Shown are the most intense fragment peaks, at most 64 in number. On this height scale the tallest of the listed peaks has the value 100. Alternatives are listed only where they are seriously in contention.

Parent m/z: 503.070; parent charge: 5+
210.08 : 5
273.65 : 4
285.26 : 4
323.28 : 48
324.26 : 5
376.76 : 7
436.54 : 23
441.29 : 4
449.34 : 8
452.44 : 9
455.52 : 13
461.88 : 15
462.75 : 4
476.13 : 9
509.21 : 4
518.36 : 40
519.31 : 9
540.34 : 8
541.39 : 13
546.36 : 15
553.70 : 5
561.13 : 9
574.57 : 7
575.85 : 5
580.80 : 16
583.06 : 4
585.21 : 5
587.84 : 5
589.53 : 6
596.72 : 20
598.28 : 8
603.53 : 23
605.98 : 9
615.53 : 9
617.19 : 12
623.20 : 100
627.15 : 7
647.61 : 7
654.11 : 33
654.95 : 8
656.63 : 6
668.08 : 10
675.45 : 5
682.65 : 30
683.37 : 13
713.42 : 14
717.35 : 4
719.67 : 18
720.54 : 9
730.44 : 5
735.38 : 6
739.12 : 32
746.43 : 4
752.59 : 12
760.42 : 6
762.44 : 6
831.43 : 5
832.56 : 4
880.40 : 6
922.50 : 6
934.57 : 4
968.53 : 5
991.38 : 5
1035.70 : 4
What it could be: {"(fo)-KAEEEHLGILGPQLHADVGDKVK": 0.85, "something unlisted": 0.15}
Calculated monoisotopic mass: 2510.3129 Da | Share of listed intensity explained: 58% | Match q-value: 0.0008 | Protein's organism: Homo sapiens | Observed mass: 2510.314 Da | Order not fixed by the main ion series: K1-H6, L7-G8, P12-Q13, G19-K23
Peak annotations:
210.08 : 5 [b2-H2O]
273.65 : 4 [n/a]
285.26 : 4 [n/a]
323.28 : 48 [y6^2]
324.26 : 5 [n/a]
376.76 : 7 [b6^2]
436.54 : 23 [y12^3]
441.29 : 4 [n/a]
449.34 : 8 [n/a]
452.44 : 9 [n/a]
455.52 : 13 [y13^3]
461.88 : 15 [b8^2]
462.75 : 4 [n/a]
476.13 : 9 [n/a]
509.21 : 4 [n/a]
518.36 : 40 [b9^2]
519.31 : 9 [n/a]
540.34 : 8 [n/a]
541.39 : 13 [y10^2]
546.36 : 15 [y5]
553.70 : 5 [n/a]
561.13 : 9 [b15^3]
574.57 : 7 [n/a]
575.85 : 5 [n/a]
580.80 : 16 [n/a]
583.06 : 4 [n/a]
585.21 : 5 [n/a]
587.84 : 5 [n/a]
589.53 : 6 [n/a]
596.72 : 20 [n/a]
598.28 : 8 [b5-NH3]
603.53 : 23 [b11^2]
605.98 : 9 [n/a]
615.53 : 9 [n/a]
617.19 : 12 [n/a]
623.20 : 100 [b17^3]
627.15 : 7 [n/a]
647.61 : 7 [n/a]
654.11 : 33 [y12^2]
654.95 : 8 [n/a]
656.63 : 6 [n/a]
668.08 : 10 [n/a]
675.45 : 5 [n/a]
682.65 : 30 [y13^2]
683.37 : 13 [n/a]
713.42 : 14 [n/a]
717.35 : 4 [n/a]
719.67 : 18 [n/a]
720.54 : 9 [n/a]
730.44 : 5 [n/a]
735.38 : 6 [b6-NH3]
739.12 : 32 [y14^2]
746.43 : 4 [n/a]
752.59 : 12 [n/a]
760.42 : 6 [y7]
762.44 : 6 [n/a]
831.43 : 5 [y8]
832.56 : 4 [n/a]
880.40 : 6 [n/a]
922.50 : 6 [b8]
934.57 : 4 [n/a]
968.53 : 5 [y9]
991.38 : 5 [n/a]
1035.70 : 4 [b9]

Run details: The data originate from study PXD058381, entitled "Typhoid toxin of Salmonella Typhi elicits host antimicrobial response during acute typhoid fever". The specimen is from Homo sapiens. Experimental condition: material: blood plasma, immunodepleted of 14 abundant proteins. The proteins were cleaved with trypsin. Run on LTQ Orbitrap Elite, fragmented with CID. The fragment scans are low resolution (about ±0.5 m/z).